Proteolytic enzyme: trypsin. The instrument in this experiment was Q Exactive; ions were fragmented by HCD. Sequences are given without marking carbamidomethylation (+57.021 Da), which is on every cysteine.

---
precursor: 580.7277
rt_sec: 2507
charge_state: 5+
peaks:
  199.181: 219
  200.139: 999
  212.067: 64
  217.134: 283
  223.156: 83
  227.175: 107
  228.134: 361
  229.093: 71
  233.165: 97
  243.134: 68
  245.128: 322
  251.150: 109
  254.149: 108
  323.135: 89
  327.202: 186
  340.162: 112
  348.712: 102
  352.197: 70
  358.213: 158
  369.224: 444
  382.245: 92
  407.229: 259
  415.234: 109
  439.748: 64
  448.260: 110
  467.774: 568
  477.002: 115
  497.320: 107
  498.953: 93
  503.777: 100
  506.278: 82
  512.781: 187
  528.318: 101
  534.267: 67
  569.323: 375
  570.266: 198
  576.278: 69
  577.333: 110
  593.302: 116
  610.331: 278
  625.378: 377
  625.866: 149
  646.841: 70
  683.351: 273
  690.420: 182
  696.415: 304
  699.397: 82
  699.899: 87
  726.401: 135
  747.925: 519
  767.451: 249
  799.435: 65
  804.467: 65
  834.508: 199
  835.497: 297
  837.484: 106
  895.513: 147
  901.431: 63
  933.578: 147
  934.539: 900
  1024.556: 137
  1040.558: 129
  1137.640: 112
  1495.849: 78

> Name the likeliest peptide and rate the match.
NNKPGVLN(deam)GFIHIPFILEQAAGAKPPR
Posterior probability: 0.85
Not ruled out: NNKPGVLNGFIHIPFILEQAAGAKPPR isolated at M+1 (prob. 0.05)
Either deamidation, or the instrument picked a heavier isotope.

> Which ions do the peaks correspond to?
212.07	b2-NH3
229.09	b2
254.15	int PGV
340.16	b3-NH3
348.71	y7++
352.20	y3-NH3
358.21	int IPF
369.22	y3
382.25	int KPGV
439.75	y9-NH3++
448.26	y9++
497.32	y4
498.95	y14+++
503.78	y10-H2O++
512.78	y10++
569.32	y11++
593.30	b6-NH3
610.33	b6
625.38	y6
625.87	y12++
646.84	b12++
696.42	y7
699.40	y13++
699.90	y13++ isotope
726.40	y20+++
747.93	y14++
767.45	y8
804.47	y15++
895.51	y9
1024.56	y10
1137.64	y11